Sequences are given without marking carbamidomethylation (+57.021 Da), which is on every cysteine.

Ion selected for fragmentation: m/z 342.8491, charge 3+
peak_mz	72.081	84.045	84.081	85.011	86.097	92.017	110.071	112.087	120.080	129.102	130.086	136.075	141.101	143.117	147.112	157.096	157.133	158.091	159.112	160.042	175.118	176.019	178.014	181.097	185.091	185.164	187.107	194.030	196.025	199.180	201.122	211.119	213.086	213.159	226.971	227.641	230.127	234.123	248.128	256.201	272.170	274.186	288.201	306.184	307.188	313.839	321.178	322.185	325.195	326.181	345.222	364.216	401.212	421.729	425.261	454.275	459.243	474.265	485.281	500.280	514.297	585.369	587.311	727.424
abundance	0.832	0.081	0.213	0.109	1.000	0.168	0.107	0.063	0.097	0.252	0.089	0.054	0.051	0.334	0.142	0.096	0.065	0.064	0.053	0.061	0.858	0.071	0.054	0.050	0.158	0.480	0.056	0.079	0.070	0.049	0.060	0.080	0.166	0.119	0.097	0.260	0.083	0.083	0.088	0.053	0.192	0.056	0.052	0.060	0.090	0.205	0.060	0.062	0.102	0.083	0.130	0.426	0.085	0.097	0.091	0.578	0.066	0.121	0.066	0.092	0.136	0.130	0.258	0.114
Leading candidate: SPDPMRPVK, probable
PTMs: none; Monoisotopic mass: 1025.5328 Da; Mass error: -7.1 ppm; Bond coverage: 4 of 8; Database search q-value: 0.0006; Measured neutral mass: 1025.525 Da; Residues whose order the peaks leave open: P4-V8
Fragment annotation: 147.112 [y1 +K], 727.424 [y6], 364.216 [y6++], 421.729 [y7++ +D], 313.839 [y8+++ +P], 185.091 [b2 +SP], 129.102 [y1-H2O], 130.086 [y1-NH3], 157.096 [a2], 72.081 [Imm-V], 84.081 [Imm-K-NH3], 112.087 [Imm-R-NH3]

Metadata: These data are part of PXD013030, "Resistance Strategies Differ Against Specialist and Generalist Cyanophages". Conditions of this sample: organism: Synechococcus; treatment: cyanophage infection. The enzyme used for digestion was trypsin. Fragmentation was carried out by HCD, with Q Exactive as the instrument.